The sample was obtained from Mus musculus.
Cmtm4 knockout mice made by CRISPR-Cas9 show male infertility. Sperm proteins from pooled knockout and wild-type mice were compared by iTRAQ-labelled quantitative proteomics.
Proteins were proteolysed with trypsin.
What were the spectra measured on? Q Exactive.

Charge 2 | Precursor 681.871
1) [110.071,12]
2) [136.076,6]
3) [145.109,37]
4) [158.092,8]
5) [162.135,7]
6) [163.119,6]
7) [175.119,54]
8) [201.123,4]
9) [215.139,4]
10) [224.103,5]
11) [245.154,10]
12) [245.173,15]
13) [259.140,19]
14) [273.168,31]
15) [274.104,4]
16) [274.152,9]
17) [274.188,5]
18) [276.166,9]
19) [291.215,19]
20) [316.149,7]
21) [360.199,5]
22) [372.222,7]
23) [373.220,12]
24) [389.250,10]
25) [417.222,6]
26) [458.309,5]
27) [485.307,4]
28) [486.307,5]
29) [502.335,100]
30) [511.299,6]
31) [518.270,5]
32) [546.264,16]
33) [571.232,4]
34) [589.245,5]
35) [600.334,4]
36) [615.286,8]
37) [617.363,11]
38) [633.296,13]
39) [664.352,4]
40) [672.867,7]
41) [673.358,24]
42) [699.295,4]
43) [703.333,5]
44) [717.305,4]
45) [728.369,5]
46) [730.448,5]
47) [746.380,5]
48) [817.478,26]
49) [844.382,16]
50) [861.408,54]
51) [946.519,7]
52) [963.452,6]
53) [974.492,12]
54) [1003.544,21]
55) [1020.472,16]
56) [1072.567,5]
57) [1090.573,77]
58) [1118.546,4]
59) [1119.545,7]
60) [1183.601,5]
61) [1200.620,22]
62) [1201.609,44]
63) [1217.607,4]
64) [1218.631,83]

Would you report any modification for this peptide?
Affirmative: an iTRAQ 4-plex tag on the N-terminus.

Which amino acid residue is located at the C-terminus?
Arginine, written R.

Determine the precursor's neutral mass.
Computed: 1361.727 Da. Method: (m/z − 1.00728) × 2.

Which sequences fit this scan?
(+144.10)-QSGESIDIITR
Confidence in the match: high, 99%
Lower-ranked matches: nothing close

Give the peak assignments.
145.109 tag ion, 158.092 y1-NH3+, 175.119 y1+, 201.123 int. SI, 215.139 int. IT, 245.173 a1+, 259.140 y2-NH3+, 273.168 b1+, 274.104 int. SGE, 276.166 y2+, 316.149 int. SID, 360.199 b2+, 372.222 y3-NH3+, 389.250 y3+, 417.222 b3+, 485.307 y4-NH3+, 502.335 y4+, 518.270 a4+, 546.264 b4+, 600.334 y5-NH3+, 615.286 b5-H2O+, 617.363 y5+, 633.296 b5+, 672.867 prec-H2O++, 673.358 prec-NH3++, 728.369 b6-H2O+, 730.448 y6+, 746.380 b6+, 817.478 y7+, 844.382 b7-NH3+, 861.408 b7+, 946.519 y8+, 974.492 b8+, 1003.544 y9+, 1072.567 y10-H2O+, 1090.573 y10+

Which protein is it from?
DNA damage-binding protein 1 (Ddb1, Q3U1J4), residues 93 to 103.

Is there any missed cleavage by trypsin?
None present.